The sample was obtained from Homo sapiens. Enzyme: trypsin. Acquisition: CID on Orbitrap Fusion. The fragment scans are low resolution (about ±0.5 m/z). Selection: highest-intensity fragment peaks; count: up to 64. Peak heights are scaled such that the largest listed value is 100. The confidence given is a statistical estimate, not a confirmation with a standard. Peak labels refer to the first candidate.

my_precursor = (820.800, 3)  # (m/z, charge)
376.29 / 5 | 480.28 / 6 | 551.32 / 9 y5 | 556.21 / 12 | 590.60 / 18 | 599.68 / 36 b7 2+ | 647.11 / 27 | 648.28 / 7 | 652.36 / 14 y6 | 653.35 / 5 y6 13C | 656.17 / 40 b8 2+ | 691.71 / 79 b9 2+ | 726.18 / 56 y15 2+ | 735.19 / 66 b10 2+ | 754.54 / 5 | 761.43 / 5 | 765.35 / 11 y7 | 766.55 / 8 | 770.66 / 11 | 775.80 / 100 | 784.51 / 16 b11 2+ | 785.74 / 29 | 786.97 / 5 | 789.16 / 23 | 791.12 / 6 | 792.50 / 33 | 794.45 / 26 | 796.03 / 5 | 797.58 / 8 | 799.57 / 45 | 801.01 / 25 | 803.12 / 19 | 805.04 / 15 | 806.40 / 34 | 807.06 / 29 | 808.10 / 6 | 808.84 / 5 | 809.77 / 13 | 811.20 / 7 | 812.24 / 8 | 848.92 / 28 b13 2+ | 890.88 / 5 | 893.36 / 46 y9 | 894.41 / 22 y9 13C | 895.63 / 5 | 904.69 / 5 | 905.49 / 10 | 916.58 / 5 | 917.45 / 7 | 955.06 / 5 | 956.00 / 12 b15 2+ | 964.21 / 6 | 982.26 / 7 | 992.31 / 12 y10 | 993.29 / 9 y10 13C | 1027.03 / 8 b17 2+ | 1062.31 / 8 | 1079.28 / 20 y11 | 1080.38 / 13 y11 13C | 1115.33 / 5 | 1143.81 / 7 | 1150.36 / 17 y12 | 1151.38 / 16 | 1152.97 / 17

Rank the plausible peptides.
(+229.16)-K(+229.16)AYSTTSIASVAGLTAAAYR (prob. 99%)

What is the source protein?
NADH dehydrogenase [ubiquinone] 1 alpha subcomplex subunit 11 (NDUFA11, Q86Y39), residues 21 to 40.

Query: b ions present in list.
b7, b8, b9, b10, b11, b13, b15 and b17.

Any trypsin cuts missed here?
1, located after K1.

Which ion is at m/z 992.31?
The ion y10 gives the peak at m/z 992.31; it corresponds to the last 10 residues (VAGLTAAAYR), charge 1+.